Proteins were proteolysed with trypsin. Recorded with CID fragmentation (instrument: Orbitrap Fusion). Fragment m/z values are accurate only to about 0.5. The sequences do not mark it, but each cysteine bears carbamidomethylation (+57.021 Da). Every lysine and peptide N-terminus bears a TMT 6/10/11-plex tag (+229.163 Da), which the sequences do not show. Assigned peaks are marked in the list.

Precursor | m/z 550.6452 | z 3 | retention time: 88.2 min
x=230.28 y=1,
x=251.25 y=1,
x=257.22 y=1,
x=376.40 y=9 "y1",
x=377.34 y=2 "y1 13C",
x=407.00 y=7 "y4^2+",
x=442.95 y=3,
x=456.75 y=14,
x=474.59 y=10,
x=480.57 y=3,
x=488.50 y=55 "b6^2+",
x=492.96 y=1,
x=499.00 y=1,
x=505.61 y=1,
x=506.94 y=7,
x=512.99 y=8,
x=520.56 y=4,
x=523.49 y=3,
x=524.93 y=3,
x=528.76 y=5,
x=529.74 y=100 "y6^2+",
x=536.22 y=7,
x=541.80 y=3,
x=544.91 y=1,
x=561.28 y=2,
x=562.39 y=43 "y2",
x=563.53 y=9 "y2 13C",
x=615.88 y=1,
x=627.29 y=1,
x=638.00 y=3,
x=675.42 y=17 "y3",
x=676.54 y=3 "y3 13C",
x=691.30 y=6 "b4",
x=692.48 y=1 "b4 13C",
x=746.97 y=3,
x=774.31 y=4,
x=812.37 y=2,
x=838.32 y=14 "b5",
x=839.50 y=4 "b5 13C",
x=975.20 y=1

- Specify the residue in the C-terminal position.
  Lysine (K).

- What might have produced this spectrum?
  #1 M(ox)NTVFHIWK (0.99)

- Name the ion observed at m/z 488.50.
  mz=488.50; ion=b6^2+; description=the first 6 residues (MNTVFH), charge 2+

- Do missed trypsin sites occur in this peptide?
  None present.

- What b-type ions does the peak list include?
  b4, b5 and b6.